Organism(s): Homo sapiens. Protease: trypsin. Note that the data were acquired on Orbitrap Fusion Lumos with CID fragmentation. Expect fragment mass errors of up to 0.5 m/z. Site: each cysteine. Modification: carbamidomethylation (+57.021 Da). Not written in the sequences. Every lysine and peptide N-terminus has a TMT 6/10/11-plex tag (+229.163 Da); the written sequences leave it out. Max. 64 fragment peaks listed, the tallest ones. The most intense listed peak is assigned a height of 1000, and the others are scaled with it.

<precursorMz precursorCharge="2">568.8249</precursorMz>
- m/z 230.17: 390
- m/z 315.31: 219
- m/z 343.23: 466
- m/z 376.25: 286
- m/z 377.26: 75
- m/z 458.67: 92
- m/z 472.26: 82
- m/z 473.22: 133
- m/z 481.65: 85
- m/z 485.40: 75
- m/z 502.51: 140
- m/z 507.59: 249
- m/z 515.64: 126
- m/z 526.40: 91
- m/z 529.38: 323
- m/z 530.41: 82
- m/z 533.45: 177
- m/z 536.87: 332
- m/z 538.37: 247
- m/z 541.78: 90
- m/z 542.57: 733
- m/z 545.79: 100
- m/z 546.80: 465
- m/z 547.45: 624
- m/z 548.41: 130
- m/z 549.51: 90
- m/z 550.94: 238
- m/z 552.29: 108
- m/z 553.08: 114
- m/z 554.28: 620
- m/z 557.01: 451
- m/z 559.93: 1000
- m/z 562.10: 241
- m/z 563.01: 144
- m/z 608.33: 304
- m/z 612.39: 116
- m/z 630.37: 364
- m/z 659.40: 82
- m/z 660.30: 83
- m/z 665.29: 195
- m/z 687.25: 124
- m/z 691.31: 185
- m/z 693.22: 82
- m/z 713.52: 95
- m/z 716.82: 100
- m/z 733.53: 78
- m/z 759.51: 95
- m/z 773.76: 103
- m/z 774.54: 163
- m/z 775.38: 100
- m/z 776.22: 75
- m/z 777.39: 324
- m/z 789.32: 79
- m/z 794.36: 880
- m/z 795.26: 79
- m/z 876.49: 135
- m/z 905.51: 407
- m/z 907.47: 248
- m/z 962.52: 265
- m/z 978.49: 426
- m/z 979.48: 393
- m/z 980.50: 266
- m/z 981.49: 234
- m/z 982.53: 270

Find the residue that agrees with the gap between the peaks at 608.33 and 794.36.
With a residue mass of 186.08, tryptophan (W) matches the gap of 186.03.

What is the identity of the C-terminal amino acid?
Arginine, symbol R.

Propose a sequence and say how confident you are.
LWTFQGR - confident, 99%

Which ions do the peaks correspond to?
y_5: 608.33
y_6: 794.36
b_1: 343.23
b_2: 529.38
b_3: 630.37
b_4: 777.39
b_5: 905.51
b_6: 962.52
b_3-H2O: 612.39
b_4-H2O: 759.51
a_1: 315.31
prec-H2O++: 559.93
b_2 M+1: 530.41
y_6 M+1: 795.26

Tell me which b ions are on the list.
b1, b2, b3, b4, b5 and b6.

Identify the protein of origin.
Eukaryotic translation initiation factor 3 subunit B (EIF3B, P55884), residues 683 to 689.

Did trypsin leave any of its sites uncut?
No, none.

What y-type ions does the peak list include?
y5 and y6.